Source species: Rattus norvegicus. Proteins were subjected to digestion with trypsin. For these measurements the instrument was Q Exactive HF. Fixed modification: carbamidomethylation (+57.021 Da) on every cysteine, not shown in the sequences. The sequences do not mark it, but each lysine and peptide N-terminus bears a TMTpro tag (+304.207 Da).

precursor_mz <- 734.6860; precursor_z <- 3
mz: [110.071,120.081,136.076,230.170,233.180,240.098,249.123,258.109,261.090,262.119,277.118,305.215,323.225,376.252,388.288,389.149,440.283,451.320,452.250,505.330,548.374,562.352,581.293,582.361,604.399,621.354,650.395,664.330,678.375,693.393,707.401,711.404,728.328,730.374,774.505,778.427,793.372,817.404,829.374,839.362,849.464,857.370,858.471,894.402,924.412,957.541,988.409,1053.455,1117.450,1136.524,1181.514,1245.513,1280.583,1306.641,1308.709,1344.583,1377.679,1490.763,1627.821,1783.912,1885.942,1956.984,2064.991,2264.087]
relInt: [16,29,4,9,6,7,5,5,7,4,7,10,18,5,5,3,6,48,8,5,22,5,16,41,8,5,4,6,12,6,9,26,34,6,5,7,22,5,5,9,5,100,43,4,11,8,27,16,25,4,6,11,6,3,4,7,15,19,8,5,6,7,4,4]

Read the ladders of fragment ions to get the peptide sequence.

For the precursor at m/z 734.6860 in charge state 3+, the neutral mass is 2201.036 Da.

y ions, from the C-terminus, starting at water plus a proton (19.018):
y1 451.320: +432.302 = K(+304.21)
y2 582.361: +131.041 = M
y3 711.404: +129.043 = E
y4 858.471: +147.067 = F
y5 957.541: +99.070 = V
Final y -> MH+: 1244.50 = residues left unassigned

Starting from a proton (1.007), the b series reads from the N-terminus:
b1 452.250: +451.243 = M(+15.99) with the terminal +304.21
b2 581.293: +129.043 = E
b3 728.328: +147.035 = M(+15.99)
b4 857.370: +129.042 = E
b5 988.409: +131.039 = M
b6 1117.450: +129.041 = E
b7 1245.513: +128.063 = Q
b8 1344.583: +99.070 = V

The matching peptide is M(+15.99)EM(+15.99)EMEQVFEMK; 2201.037 Da is its calculated mass.

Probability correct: 0.99
Identified fragments:
120.081 Imm-F
240.098 internal-EQ-H2O
249.123 internal-FE-CO
258.109 internal-EQ
261.090 internal-EM
277.118 internal-FE
305.215 whole tag
389.149 internal-MEQ
451.320 y(1)
452.250 b(1)
581.293 b(2)
582.361 y(2)
664.330 b(3)-CH4SO
693.393 y(3)-H2O
711.404 y(3)
728.328 b(3)
793.372 b(4)-CH4SO
829.374 a(4)
839.362 b(4)-H2O
857.370 b(4)
858.471 y(4)
924.412 b(5)-CH4SO
957.541 y(5)
988.409 b(5)
1053.455 b(6)-CH4SO
1117.450 b(6)
1181.514 b(7)-CH4SO
1245.513 b(7)
1280.583 b(8)-CH4SO
1344.583 b(8)